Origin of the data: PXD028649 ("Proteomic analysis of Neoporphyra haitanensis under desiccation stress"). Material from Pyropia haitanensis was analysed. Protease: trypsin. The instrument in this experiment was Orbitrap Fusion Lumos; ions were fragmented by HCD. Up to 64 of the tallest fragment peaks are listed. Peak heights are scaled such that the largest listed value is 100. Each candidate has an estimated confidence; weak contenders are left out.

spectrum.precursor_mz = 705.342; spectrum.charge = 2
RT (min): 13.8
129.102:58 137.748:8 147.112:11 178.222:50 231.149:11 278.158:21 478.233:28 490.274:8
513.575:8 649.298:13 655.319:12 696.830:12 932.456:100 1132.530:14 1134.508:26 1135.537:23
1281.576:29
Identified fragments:
147.112 → y1
278.158 → y2
649.298 → y5
932.456 → y8
1134.508 → y10
1281.576 → y11
478.233 → b4
1132.530 → b10
129.102 → y1-18
696.830 → precursor-17^2
ID: KFSDPSVQQDMK
How sure: very high, 99%
Bond coverage: 6 of 11
Order taken from the database: S3-D4, P5-V7, Q8-D10